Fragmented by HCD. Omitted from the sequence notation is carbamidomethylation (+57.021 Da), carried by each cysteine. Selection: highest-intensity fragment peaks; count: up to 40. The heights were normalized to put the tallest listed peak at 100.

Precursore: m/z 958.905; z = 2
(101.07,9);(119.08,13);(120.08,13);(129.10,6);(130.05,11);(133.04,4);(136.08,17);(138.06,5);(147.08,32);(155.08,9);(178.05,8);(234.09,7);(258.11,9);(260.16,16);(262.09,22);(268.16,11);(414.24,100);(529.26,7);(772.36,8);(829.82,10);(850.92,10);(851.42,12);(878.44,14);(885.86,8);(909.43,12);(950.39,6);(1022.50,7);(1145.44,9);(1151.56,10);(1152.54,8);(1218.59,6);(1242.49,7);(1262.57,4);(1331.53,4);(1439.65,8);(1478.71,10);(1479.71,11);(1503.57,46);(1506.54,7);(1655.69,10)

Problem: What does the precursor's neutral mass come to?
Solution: In daltons, 1915.795, from (m/z − 1.00728) × 2.

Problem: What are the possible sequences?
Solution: TCSECQELHWGDPGLQ
How sure: 0.99

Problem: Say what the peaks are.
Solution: immonium Q (101.07); y(1)-NH3 (130.05); immonium C(cam) (133.04); y(1) (147.08); internal PG (155.08); a(2) (234.09); internal QE (258.11); y(2) (260.16); b(2) (262.09); internal PGL (268.16); y(4) (414.24); y(5) (529.26); y(7) (772.36); b(15)++ (885.86); y(8) (909.43); p-NH3++ (950.39); y(9) (1022.50); b(9) (1145.44); y(10) (1151.56); y(11)-NH3 (1262.57); b(10) (1331.53); y(12) (1439.65); b(12) (1503.57); y(14) (1655.69)